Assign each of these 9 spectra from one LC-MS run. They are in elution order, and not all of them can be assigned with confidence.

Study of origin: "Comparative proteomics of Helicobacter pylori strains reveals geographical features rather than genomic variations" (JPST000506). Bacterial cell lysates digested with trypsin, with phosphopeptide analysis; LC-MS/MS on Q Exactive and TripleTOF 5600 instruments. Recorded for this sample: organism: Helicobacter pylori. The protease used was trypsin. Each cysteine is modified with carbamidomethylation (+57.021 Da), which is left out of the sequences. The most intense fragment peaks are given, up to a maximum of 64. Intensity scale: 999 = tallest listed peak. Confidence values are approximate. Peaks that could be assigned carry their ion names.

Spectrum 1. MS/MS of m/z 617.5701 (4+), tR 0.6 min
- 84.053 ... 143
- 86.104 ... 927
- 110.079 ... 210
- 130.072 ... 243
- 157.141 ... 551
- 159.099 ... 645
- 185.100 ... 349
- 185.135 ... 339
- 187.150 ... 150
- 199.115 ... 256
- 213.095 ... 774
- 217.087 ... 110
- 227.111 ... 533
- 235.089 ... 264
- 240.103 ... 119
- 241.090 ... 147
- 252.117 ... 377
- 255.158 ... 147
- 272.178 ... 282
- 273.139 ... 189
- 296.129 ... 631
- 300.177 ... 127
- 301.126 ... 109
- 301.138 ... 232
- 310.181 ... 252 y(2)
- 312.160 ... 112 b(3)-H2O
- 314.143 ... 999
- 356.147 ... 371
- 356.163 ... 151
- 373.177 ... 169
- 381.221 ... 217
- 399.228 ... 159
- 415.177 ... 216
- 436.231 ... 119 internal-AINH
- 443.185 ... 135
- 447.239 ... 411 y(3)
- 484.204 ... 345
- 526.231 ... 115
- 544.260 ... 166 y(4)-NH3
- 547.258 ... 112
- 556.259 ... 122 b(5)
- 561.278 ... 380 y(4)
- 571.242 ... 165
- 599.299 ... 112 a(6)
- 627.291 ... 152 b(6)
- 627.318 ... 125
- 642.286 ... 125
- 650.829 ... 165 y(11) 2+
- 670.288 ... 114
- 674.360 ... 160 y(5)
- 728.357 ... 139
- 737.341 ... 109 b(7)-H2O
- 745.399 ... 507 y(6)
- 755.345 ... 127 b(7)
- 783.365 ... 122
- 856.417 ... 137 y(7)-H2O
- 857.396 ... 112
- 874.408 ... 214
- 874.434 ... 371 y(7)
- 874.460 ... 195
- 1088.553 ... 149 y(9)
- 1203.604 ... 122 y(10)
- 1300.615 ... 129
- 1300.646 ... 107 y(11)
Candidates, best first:
- ELSPEAQWLLPDTIEAINHYK - 0.75
- something unlisted - 0.25

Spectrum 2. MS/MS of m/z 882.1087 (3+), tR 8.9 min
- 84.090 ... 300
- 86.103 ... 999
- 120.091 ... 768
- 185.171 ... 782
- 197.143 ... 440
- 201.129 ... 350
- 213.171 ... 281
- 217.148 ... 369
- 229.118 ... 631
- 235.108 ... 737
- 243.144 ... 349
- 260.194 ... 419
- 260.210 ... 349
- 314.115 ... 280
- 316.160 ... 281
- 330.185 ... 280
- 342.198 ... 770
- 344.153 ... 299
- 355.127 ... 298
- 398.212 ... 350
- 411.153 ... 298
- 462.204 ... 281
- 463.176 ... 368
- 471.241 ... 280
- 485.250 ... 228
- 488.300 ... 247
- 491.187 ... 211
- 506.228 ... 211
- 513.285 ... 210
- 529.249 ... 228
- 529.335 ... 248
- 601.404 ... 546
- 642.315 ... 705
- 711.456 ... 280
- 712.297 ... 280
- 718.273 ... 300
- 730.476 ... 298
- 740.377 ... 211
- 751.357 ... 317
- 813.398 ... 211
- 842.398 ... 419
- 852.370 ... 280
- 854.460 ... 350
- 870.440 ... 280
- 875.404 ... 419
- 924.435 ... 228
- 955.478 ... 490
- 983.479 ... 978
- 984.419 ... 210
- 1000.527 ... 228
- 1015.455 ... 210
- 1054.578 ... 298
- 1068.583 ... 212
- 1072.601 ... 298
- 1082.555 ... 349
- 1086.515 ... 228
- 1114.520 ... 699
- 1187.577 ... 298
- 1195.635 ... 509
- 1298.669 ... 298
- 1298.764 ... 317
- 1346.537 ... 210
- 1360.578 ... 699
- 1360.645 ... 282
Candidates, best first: none found

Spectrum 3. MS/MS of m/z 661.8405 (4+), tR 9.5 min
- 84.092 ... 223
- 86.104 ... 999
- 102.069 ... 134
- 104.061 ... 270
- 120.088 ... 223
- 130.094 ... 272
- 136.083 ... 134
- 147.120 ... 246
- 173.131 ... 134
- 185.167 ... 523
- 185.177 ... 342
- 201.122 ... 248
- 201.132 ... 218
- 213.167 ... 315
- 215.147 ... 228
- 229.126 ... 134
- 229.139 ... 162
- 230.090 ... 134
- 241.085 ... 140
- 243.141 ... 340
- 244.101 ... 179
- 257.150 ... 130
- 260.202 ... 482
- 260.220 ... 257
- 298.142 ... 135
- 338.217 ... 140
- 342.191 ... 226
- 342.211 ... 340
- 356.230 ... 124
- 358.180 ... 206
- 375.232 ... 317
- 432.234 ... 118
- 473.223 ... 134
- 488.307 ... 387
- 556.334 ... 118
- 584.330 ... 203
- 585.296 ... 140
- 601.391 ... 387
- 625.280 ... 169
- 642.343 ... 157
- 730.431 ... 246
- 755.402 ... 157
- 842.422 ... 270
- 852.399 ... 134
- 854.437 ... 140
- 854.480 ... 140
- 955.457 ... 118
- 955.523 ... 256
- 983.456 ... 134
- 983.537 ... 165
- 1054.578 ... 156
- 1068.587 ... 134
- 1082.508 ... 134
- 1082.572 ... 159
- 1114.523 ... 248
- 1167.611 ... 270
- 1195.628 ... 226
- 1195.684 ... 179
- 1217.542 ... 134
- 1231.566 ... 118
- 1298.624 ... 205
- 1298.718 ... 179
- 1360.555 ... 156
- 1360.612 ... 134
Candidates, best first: unassigned

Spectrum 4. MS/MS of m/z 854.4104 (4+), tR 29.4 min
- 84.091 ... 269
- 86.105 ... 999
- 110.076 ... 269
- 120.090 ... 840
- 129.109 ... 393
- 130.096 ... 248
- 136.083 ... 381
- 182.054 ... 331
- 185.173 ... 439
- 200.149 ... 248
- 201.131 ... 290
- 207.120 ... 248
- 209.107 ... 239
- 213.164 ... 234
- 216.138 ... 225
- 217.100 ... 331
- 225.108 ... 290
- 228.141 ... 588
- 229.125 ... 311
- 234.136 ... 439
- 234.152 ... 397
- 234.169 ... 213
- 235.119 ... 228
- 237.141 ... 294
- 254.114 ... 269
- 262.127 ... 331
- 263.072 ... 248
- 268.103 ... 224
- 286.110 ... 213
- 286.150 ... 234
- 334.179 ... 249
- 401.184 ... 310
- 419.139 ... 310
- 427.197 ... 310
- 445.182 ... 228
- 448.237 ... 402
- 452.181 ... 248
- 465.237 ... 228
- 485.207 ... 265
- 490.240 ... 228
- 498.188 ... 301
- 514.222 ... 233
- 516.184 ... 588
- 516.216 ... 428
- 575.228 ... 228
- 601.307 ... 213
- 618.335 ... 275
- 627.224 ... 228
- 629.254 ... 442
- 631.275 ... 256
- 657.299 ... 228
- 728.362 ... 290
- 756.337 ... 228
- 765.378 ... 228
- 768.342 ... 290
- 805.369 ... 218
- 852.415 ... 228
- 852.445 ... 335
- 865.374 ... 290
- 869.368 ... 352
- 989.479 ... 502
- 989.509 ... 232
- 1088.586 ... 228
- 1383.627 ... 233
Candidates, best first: unassigned

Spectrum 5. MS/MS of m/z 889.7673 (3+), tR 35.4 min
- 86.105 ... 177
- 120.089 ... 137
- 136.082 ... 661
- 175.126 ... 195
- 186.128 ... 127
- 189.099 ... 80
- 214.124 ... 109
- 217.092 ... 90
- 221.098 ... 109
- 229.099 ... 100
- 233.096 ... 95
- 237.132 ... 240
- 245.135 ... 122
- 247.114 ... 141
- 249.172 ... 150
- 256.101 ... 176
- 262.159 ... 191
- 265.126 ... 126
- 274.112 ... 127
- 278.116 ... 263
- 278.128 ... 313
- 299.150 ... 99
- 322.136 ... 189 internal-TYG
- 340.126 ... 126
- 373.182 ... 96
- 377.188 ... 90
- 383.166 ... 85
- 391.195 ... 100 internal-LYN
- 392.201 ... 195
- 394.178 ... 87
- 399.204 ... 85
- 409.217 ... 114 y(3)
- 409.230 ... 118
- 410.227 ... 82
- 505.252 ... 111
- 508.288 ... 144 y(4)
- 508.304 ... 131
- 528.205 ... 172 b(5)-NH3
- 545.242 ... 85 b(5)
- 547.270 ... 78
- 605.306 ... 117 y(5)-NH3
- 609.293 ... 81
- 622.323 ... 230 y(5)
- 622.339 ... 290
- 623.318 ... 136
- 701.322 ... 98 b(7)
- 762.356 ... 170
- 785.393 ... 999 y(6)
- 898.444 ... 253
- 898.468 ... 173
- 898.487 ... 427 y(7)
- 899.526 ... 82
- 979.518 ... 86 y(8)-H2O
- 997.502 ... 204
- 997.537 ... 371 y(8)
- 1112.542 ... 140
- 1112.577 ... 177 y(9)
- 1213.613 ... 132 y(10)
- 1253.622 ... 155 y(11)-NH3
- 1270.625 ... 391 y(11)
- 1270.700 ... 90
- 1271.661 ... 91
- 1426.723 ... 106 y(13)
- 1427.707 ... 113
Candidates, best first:
- STQNNVGLYTYGVGTDVLYNVFSR - 0.75
- something unlisted - 0.25

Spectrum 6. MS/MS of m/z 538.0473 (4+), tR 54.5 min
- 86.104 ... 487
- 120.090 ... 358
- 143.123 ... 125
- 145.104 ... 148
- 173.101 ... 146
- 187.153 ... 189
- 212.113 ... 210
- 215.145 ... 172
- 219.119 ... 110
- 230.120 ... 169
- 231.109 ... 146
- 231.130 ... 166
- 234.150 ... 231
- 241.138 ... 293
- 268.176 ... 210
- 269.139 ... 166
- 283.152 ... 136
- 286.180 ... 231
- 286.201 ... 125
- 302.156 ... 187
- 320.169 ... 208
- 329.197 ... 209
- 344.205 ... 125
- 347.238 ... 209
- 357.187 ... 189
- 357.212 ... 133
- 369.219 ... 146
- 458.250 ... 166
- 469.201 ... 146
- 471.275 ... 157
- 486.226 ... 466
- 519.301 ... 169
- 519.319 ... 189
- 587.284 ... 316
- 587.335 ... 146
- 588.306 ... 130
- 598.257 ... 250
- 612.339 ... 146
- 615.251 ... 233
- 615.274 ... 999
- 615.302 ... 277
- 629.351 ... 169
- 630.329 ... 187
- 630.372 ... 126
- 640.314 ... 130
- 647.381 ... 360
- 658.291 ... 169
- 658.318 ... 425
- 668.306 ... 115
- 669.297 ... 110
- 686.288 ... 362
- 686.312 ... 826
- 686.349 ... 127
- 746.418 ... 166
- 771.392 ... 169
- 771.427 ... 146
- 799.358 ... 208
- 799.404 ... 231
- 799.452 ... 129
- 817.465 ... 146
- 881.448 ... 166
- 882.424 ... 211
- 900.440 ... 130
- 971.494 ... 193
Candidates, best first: none found

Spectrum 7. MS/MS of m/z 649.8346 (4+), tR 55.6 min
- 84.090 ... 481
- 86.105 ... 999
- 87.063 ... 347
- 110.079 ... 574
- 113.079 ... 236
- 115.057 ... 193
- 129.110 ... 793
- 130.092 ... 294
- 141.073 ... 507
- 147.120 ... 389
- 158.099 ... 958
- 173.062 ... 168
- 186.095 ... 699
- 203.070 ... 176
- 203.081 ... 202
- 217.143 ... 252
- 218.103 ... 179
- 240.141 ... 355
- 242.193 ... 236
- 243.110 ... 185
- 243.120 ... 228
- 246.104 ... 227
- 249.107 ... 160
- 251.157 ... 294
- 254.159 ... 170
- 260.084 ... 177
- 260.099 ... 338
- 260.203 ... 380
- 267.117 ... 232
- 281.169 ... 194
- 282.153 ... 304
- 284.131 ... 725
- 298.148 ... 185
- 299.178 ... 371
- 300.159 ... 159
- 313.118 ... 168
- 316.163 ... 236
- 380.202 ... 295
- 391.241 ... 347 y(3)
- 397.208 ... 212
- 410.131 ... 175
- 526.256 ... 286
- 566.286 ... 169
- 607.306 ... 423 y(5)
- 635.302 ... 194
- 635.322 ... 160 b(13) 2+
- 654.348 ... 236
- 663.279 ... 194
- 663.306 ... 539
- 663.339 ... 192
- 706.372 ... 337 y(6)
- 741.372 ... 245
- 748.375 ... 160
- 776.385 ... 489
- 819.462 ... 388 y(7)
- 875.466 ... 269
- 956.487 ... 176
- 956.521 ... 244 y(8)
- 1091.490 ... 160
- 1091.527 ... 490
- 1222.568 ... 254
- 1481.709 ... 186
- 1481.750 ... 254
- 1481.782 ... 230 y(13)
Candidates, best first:
- NALSDGANMLKPGELEHLVTDMLK - 0.40
- something unlisted - 0.60

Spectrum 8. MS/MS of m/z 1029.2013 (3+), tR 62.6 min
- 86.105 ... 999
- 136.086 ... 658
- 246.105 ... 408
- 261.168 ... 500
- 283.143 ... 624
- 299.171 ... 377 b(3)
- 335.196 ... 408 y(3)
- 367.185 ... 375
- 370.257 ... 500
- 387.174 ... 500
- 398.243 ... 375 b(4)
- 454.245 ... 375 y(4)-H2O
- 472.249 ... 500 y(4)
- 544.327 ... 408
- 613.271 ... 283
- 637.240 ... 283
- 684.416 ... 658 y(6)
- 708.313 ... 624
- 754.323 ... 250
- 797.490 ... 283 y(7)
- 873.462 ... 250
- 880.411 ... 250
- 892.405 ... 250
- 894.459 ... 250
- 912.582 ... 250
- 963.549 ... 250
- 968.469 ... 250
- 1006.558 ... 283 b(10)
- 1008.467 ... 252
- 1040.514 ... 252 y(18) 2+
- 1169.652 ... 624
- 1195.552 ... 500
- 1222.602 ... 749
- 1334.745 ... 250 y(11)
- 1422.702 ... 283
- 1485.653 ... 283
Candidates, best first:
- IQGVVITHGTDTLEESAYFLNLVLHSTK - 0.90
Chemical formula: C139H221N35O44
Theoretical neutral mass: 3084.6132 Da
Precursor mass error: -10.1 ppm
Explained intensity: 26%
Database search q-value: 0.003

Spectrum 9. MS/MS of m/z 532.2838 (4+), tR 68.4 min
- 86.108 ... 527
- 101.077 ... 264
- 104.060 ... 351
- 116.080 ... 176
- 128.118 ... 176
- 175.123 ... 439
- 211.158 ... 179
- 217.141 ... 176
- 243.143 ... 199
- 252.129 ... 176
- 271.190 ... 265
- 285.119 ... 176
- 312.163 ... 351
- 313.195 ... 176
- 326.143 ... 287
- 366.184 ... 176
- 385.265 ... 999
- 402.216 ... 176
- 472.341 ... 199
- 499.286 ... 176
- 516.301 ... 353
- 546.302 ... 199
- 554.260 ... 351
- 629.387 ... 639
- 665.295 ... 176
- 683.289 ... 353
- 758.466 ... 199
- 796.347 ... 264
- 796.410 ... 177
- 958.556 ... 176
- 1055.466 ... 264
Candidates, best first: not identified